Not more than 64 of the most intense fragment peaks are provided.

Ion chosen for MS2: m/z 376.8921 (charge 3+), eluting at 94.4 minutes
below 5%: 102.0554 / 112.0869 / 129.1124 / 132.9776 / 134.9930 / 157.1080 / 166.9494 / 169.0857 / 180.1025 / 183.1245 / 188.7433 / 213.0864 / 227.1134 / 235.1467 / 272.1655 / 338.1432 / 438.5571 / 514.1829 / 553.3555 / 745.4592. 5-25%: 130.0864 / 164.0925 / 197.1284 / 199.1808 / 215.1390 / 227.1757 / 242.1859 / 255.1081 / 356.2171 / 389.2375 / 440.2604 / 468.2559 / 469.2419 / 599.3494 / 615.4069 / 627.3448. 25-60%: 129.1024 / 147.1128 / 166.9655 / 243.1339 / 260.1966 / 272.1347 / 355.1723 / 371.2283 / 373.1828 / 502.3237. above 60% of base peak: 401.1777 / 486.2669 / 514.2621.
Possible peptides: {"GEAQKLLELK": 0.99}
Monoisotopic mass: 1127.6550 Da | Precursor error: -0.5 ppm | Share of listed intensity explained: 53% | Bonds covered: 5 of 9 | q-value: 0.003
Peak annotations: 486.2669 (a5); 514.2621 (b5); 260.1966 (y2); 147.1128 (y1); 129.1024 (y1-H2O); 371.2283 (y3-H2O); 502.3237 (y4); 599.3494 (a6); 130.0864 (y1-NH3); 627.3448 (b6); 389.2375 (y3); 615.4069 (y5); 242.1859 (y2-H2O); 356.2171 (LLE internal); 102.0554 (imm. E)

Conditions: Proteins were proteolysed with trypsin. Data were collected on Q Exactive HF.